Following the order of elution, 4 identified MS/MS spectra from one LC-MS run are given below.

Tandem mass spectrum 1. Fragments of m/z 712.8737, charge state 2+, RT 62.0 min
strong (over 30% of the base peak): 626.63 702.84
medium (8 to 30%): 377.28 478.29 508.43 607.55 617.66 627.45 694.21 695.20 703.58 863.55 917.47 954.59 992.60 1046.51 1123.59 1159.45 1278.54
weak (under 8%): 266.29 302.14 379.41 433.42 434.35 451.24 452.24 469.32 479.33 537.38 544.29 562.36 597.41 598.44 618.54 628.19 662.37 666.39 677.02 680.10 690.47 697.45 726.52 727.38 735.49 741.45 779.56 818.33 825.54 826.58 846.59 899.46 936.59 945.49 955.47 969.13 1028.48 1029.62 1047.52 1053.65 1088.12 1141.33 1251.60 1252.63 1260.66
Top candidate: TAEMEQQVEILK(+6) (confidence 99%)
Elemental formula: C54[13C]6H103N15O22S; Monoisotopic mass: 1423.7324 Da; Precursor mass error: +0.3 ppm; Neutral mass: 1423.733 Da
Annotation:
626.63,y10++
1046.51,b9
508.43,y4
992.60,y8
1123.59,y9
863.55,y7
1159.45,b10
607.55,y5
917.47,b8
735.49,y6
1252.63,y10
818.33,b7
899.46,b8-H2O
1028.48,b9-H2O
379.41,y3
846.59,y7-NH3
266.29,y2
1029.62,b9-H2O 13C
544.29,b5-H2O
1047.52,b9 13C
302.14,b3

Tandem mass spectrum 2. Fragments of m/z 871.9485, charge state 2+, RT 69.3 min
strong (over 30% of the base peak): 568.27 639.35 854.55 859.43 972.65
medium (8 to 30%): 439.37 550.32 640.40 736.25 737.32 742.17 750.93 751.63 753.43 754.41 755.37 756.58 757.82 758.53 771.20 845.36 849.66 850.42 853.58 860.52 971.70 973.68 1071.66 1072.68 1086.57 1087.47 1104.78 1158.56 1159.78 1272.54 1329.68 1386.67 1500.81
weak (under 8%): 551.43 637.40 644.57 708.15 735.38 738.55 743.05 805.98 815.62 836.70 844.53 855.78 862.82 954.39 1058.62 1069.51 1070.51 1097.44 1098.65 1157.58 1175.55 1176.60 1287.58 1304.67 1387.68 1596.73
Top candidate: IENGGNSVITLAEYEK(+6) (confidence 99%)
Elemental formula: C69[13C]6H121N19O28; Monoisotopic mass: 1741.8830 Da; Precursor mass error: -0.3 ppm; Neutral mass: 1741.882 Da
Annotation:
859.43,y7
972.65,y8
568.27,b6-NH3
973.68,y8 13C
1158.56,y10
754.41,b8-NH3
1071.66,y9
758.53,y6
860.52,y7 13C
750.93,y14++
1500.81,y14
1386.67,y13
1072.68,y9 13C
1329.68,y12
753.43,b8-H2O
755.37,b8-NH3 13C
1272.54,y11
771.20,b8
1098.65,b11
815.62,y15++
1387.68,y13 13C

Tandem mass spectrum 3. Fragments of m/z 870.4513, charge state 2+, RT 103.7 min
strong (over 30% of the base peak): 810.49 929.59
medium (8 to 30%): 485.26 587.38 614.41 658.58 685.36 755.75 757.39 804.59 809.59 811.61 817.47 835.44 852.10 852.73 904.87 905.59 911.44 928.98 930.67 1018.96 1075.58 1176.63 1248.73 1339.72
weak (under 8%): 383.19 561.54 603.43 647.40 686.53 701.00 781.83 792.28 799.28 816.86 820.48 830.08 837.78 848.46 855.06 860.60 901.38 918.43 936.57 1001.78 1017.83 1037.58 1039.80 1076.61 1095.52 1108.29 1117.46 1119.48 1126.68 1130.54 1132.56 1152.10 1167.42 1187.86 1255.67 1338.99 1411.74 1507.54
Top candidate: EASIYTGITLAEYFR(+6) (confidence 90%)
Elemental formula: C74[13C]6H120N18O25; Monoisotopic mass: 1738.8873 Da; Precursor mass error: +0.4 ppm; Neutral mass: 1738.888 Da
Annotation:
905.59,y7
1176.63,y10
817.47,b8-H2O
1075.58,y9
1339.72,y11
804.59,y6
835.44,b8
936.57,b9
918.43,b9-H2O
1076.61,y9 13C
383.19,b4-H2O
647.40,b6-H2O

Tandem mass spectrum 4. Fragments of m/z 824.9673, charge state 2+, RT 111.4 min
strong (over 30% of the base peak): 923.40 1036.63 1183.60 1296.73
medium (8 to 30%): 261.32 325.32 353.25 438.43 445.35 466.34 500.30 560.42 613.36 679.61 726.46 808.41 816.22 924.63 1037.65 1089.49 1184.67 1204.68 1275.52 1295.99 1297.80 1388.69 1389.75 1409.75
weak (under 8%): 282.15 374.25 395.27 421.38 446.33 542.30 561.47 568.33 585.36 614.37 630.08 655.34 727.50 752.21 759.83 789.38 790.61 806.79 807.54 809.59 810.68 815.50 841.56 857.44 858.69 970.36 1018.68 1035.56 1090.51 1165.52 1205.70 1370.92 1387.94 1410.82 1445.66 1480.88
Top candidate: APAIIFIDELDAIGGK(+6) (confidence 99%)
Elemental formula: C70[13C]6H123N17O23; Monoisotopic mass: 1647.9179 Da; Precursor mass error: +1.3 ppm; Neutral mass: 1647.920 Da
Annotation:
1183.60,y11
923.40,y9
1296.73,y12
1036.63,y10
1184.67,y11 13C
726.46,b7
808.41,y8
613.36,b6
1297.80,y12 13C
466.34,b5
353.25,b4
679.61,y7
816.22,prec-H2O++
325.32,a4
1037.65,y10 13C
438.43,a5
1409.75,y13
727.50,b7 13C
789.38,y15++
614.37,b6 13C
1480.88,y14
585.36,a6
809.59,y8 13C
1018.68,y10-H2O
841.56,b8
1410.82,y13 13C

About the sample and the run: Taxonomy: Saccharomyces cerevisiae. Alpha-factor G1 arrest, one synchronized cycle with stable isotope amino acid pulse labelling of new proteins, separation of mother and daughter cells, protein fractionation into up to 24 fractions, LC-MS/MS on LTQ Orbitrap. The sample: material: mother cells; treatment: alpha-factor synchronization; time: one cell cycle after G1 release; fraction: fraction 3. The peptides come from proteins digested with trypsin. The data come from LTQ Orbitrap. Fragments were measured at unit resolution, so match them within 0.5 m/z.